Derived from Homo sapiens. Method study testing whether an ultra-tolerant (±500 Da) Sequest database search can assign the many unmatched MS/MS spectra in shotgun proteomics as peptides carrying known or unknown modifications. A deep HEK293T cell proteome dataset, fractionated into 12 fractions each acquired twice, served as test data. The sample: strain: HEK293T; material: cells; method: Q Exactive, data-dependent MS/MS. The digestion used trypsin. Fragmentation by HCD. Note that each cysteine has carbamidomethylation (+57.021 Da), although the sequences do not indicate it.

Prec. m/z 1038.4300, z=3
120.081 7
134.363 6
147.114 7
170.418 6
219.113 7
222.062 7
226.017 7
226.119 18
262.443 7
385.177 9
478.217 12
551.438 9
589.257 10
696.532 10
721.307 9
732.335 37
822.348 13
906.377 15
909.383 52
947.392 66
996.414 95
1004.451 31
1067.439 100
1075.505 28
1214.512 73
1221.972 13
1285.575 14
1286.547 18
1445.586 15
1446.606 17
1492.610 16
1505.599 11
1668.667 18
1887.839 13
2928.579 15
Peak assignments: 147.11 [y1+ +K] | 478.22 [y4+ +SED] | 721.31 [y6+ +DQ] | 822.35 [y7+ +T] | 909.38 [y8+ +S] | 996.41 [y9+ +S] | 1067.44 [y10+ +A] | 1214.51 [y11+ +F] | 1285.58 [y12+ +A] | 1445.59 [y13+ +C] | 1004.45 [b9+] | 1075.51 [b10+ +A] | 589.26 [y5-NH3+] | 1492.61 [b14-H2O+] | 219.11 [int AF] | 120.08 [imm. F]
Proposed peptide: LSESGFHM[+15.9949]VACSSTGTCAFASSTDQSEDK
Chance of being right: 90%
Chemical formula: C125H193N35O52S3; Theoretical neutral mass: 3112.2696 Da; Precursor mass error: -0.5 ppm; Residues the ladder does not order: L1-V9, C11-T16, D24-Q25, S26-D28